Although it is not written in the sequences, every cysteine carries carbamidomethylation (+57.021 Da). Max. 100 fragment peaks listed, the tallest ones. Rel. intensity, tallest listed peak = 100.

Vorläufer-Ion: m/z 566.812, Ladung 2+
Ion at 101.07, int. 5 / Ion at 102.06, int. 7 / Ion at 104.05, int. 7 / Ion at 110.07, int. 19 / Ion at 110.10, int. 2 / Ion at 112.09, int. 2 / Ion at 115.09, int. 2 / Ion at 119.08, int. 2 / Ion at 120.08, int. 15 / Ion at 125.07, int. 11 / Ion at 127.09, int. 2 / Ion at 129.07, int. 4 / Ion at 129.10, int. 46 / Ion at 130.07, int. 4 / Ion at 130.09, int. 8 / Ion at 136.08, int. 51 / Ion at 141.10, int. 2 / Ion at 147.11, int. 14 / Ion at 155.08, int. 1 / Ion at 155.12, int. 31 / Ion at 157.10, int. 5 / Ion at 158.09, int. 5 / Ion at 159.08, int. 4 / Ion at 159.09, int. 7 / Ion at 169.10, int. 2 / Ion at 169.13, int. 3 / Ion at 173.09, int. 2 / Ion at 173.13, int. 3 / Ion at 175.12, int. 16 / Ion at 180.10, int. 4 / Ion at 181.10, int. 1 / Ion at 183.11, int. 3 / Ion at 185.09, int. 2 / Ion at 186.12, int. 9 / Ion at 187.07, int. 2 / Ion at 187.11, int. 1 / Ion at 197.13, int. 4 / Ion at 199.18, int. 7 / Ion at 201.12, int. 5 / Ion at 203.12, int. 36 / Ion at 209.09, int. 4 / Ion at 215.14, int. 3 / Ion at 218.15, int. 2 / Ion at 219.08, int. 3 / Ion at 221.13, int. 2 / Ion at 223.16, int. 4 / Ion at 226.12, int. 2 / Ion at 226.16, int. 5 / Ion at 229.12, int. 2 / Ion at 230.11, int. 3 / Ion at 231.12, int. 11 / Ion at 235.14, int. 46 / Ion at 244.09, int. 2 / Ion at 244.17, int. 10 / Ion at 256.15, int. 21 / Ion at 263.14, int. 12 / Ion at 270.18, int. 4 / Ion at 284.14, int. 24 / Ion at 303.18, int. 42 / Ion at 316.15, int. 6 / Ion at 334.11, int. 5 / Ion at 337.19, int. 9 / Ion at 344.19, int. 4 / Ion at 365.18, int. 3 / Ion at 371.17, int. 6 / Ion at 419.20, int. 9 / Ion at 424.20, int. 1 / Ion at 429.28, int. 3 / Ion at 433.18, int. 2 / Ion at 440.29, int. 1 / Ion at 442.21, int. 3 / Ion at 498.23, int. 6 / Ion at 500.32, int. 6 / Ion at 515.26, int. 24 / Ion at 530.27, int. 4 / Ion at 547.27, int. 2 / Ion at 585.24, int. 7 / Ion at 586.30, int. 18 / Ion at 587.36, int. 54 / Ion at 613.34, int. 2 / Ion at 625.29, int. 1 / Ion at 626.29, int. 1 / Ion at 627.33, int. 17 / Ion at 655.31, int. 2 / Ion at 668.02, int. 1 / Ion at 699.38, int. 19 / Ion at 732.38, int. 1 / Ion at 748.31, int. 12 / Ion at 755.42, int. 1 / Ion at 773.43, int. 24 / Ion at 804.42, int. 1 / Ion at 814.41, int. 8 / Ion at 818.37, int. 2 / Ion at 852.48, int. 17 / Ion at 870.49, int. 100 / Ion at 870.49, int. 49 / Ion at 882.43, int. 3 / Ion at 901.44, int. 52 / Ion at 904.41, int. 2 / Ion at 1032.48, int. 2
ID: YVPWSAGKPK
Match probability: 0.99
Other candidates: none
Molecular formula: C55H81N13O13
Calculated monoisotopic mass: 1131.6077 Da
Share of listed intensity explained: 41%
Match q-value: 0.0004
Observed mass: 1131.609 Da
Order not fixed by the main ion series: Y1-V2, G7-K8
Peak labels: 129.10 [y1-H2O], 130.09 [y1-NH3], 136.08 [Imm-Y], 147.11 [y1], 159.09 [Imm-W], 226.16 [y2-H2O], 235.14 [a2], 244.17 [y2], 263.14 [b2], 344.19 [int. SAGK], 371.17 [int. PWS], 429.28 [y4], 442.21 [int. PWSA], 500.32 [y5], 587.36 [y6], 627.33 [int. PWSAGK], 755.42 [y7-H2O], 773.43 [y7], 852.48 [y8-H2O], 870.49 [y8]

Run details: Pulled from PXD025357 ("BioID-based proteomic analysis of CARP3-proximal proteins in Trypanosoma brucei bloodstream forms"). Species of origin: Trypanosoma brucei. Sample details: material: cells; time: bloodstream form. The sample was digested using trypsin. Acquired on Q Exactive. Fragment m/z values are singly charged equivalents where a charge could be assigned, and as recorded otherwise.